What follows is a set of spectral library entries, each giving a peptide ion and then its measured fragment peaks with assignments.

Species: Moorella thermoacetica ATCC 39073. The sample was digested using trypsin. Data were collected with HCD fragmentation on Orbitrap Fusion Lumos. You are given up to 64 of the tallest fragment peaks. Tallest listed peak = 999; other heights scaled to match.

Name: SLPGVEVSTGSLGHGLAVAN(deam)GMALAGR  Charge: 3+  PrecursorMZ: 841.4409
155.0818 285
159.0917 202
169.1337 257
171.1495 60
173.1285 235 <a_2>
175.1191 99 <y_1>
178.2407 92
197.1286 291
226.1550 71
254.1496 232 <internal-PGV>
268.1662 91 <internal-LPG>
297.1566 95
310.2128 225
325.1871 83
337.1876 62 <b_4-H2O>
368.2303 117
381.2502 251
383.1928 295 <internal-PGVE>
396.2249 178
438.2711 91
464.2899 62
481.3177 115
482.2551 88
494.3337 77
509.3099 185
515.2830 203
519.2929 66
552.3549 69
576.3105 285
580.3475 175
589.7935 143
632.3403 77
646.3391 70
669.8535 61 <y_14++>
675.3680 719 <y_7>
681.8539 127
774.4514 138
775.0690 97
790.3881 287 <y_8>
861.4268 407 <y_9>
877.9645 69
888.4905 333
920.9711 173 <y_20++>
942.5084 61
960.4916 176 <y_10>
970.5123 87 <y_21++>
971.0101 132 <y_21++ iso1>
980.4849 81
989.5383 999
1013.5385 77
1026.5288 60
1031.5310 231 <y_11>
1035.0277 69 <y_22++>
1035.5277 145 <y_22++ iso1>
1102.6228 809
1113.0745 62 <y_24++>
1113.5751 105 <y_24++ iso1>
1144.6125 76 <y_12>
1162.0967 116
1173.6595 978
1201.6360 241 <y_13>
1286.7422 532
1385.8055 97
1395.7214 85 <y_15>
Estimated confidence: confident